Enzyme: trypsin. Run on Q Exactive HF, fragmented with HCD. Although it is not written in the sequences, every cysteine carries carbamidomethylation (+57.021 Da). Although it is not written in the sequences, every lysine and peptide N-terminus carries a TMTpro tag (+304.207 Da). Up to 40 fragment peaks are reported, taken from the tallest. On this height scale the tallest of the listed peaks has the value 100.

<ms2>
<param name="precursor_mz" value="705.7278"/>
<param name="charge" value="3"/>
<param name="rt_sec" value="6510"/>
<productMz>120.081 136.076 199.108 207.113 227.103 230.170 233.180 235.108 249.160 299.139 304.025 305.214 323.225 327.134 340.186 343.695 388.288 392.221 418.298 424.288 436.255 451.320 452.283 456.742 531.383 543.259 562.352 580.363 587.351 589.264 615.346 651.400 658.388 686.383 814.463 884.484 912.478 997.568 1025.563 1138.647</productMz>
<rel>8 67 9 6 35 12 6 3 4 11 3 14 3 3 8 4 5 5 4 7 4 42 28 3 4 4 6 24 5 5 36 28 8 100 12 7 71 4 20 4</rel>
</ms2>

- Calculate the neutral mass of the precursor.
  Mass (neutral) 2114.162 Da, computed as (m/z − 1.00728) × 3.

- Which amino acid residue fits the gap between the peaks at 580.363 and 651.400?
  Gap of 71.037 observed, consistent with residue mass 71.037 for alanine (A).

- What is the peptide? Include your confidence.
  FYAPELLYYAEK 0.99

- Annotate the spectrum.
  120.081 immonium F, 136.076 immonium Y, 199.108 int PE-CO, 207.113 int YA-CO, 227.103 int PE, 235.108 int YA, 299.139 int YY-CO, 305.214 intact tag, 327.134 int YY, 340.186 int PEL, 424.288 a1, 451.320 y1, 452.283 b1, 562.352 y2-H2O, 580.363 y2, 587.351 a2, 615.346 b2, 651.400 y3, 658.388 a3, 686.383 b3, 814.463 y4, 884.484 a5, 912.478 b5, 997.568 a6, 1025.563 b6, 1138.647 b7

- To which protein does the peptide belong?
  Albumin (Alb, P02770), residues 173 to 184.

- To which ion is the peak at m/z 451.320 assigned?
  For m/z 451.320, the assignment is y1: the last residue (K), charge 1+.